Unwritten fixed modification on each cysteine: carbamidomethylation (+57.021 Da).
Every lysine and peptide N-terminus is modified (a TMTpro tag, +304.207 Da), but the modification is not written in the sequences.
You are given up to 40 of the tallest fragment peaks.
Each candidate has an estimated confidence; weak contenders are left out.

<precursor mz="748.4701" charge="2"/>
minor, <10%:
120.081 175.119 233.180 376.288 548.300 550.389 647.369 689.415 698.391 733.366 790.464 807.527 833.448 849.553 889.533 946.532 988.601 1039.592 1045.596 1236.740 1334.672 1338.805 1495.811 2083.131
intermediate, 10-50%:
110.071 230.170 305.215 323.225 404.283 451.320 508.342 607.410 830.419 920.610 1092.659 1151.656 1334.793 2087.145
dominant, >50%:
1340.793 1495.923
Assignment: VGN(+0.98)LTVVGK, 98%
Modified residues: deamidation on N3
Theoretical neutral mass: 1494.9267 Da
Precursor error: -0.7 ppm
Explained intensity: 28%
Organism: Rattus norvegicus
Precursor neutral mass: 1494.926 Da
Order not shown by the fragments: G2-N3
Annotated peaks: 920.610 (y6); 451.320 (y1); 508.342 (y2); 404.283 (b1); 305.215 (tag ion); 607.410 (y3); 1092.659 (y8); 988.601 (b7); 889.533 (b6); 689.415 (b4); 807.527 (y5); 790.464 (b5); 376.288 (a1)

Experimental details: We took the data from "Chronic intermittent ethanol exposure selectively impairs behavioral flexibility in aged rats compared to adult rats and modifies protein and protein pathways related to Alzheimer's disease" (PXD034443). Sample: Rattus norvegicus. Sample conditions: material: hippocampus; time: young adult (8 weeks old at start); tmt mix: ethanol gavage and water gavage rats; fraction: 9. The sample was digested using trypsin. Instrument used: Q Exactive HF.